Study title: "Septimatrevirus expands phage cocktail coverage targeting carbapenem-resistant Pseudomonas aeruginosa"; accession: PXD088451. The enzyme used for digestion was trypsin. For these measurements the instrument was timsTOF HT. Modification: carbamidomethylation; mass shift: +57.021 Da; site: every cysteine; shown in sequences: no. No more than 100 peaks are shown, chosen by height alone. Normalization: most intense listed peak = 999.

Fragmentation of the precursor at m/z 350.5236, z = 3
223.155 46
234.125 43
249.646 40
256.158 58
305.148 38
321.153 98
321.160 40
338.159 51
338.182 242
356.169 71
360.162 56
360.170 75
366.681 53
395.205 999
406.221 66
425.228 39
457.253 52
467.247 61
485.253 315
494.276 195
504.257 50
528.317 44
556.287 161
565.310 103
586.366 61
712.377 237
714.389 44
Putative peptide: SLHFAVGYR
Match confidence: 0.99
Modified residues: none
Molecular formula: C49H72N14O12
Precursor mass error: +3.4 ppm
Matched intensity: 76%
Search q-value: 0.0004
Residues the ladder does not order: S1-L2, Y8-R9
Explained peaks: 234.125 -> b_4-H2O^2, 321.153 -> y_2-NH3, 338.182 -> b_3, 395.205 -> y_3, 425.228 -> y_7^2, 457.253 -> a_4, 467.247 -> b_4-H2O, 485.253 -> b_4, 494.276 -> y_4, 556.287 -> b_5, 565.310 -> y_5, 712.377 -> b_7